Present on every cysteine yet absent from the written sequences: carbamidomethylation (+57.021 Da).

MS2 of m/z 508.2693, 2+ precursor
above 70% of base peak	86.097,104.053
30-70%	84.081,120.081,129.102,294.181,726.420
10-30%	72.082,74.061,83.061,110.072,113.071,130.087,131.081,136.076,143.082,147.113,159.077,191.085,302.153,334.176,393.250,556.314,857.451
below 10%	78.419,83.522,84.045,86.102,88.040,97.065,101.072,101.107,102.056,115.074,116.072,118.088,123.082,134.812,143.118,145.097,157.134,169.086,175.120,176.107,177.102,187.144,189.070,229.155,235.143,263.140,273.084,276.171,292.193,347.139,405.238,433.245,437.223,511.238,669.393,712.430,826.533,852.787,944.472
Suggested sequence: ASMGIYVFK
Conf.: 0.99
Modified residues: none
Share of listed intensity explained: 74%
Bond coverage: 7 of 8
From protein: Glucose-1-phosphate adenylyltransferase (glgC, B0M9W0)
Protein positions: 191-199
Species: Anaerostipes caccae
What each peak is:
* 147.113 = y_1 +K
* 294.181 = y_2 +F
* 393.250 = y_3 +V
* 556.314 = y_4 +Y
* 669.393 = y_5 +I
* 726.420 = y_6 +G
* 857.451 = y_7 +M
* 159.077 = b_2 +AS
* 347.139 = b_4 +MG
* 129.102 = y_1-H2O
* 130.087 = y_1-NH3
* 276.171 = y_2-H2O
* 131.081 = a_2
* 189.070 = int. MG
* 235.143 = int. YV-CO
* 263.140 = int. YV
* 302.153 = int. MGI
* 334.176 = int. GIY
* 433.245 = int. GIYV
* 72.082 = imm V
* 84.081 = imm K-NH3
* 86.097 = imm L/I
* 101.107 = imm K
* 104.053 = imm M
* 120.081 = imm F
* 136.076 = imm Y

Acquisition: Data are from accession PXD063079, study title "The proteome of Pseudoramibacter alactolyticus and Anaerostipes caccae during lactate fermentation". The study's record names Anaerostipes caccae and Pseudoramibacter alactolyticus. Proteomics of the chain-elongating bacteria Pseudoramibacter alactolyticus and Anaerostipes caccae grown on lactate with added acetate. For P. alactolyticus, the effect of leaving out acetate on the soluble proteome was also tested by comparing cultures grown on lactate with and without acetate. Experimental condition: material: cells; time: mid-exponential phase. The peptides come from proteins digested with trypsin. Fragment spectra were generated by HCD and measured on Q Exactive.